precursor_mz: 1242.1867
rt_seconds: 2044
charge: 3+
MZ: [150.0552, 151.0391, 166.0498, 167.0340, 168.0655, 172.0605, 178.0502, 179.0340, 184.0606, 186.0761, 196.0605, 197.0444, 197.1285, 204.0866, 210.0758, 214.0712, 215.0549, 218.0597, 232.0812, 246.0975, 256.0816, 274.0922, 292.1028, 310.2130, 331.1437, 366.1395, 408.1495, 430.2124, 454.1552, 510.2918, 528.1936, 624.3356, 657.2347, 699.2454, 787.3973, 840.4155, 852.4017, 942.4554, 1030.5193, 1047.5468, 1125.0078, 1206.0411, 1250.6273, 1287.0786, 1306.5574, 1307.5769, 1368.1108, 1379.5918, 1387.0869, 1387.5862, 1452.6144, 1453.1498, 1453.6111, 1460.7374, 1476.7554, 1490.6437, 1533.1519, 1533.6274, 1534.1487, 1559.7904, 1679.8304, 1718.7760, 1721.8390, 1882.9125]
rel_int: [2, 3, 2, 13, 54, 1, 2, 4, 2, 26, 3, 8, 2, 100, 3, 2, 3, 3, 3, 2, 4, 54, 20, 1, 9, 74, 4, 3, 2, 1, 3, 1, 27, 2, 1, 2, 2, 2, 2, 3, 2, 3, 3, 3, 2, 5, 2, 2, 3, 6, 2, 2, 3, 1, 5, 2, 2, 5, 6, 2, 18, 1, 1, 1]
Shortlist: {"C(cam)GLVPVLAENYN(HexNAc5Hex4NeuAc2)K isolated at M+2": "good"}
PTMs: carbamidomethylation on C1 and an N-glycan of composition HexNAc5Hex4NeuAc2 on N12
Chemical formula: C151H244N24O81S
Calculated monoisotopic mass: 3721.5432 Da
Intensity explained: 77%
Precursor neutral mass: 3723.538 Da (M+2 peak)
What each peak is: 1047.5468 is y9+ | 218.0597 is b2+ | 331.1437 is b3+ | 430.2124 is b4+ | 1030.5193 is y9-NH3+ | 168.0655 is ox HexNAc-2H2O | 186.0761 is ox HexNAc-H2O | 204.0866 is ox HexNAc | 274.0922 is ox NeuAc-H2O | 292.1028 is ox NeuAc | 366.1395 is ox HexHexNAc | 528.1936 is ox Hex2HexNAc | 657.2347 is ox HexHexNAcNeuAc | 840.4155 is Y1++ | 1476.7554 is Y0+ | 1679.8304 is Y1+ | 1882.9125 is Y2+ | 197.1285 is internal VP | 310.2130 is internal LVP | 510.2918 is internal PVLAE | 624.3356 is internal PVLAEN

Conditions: Sample conditions: material: plasma. The protein sample was treated with trypsin for digestion. Fragmented by HCD.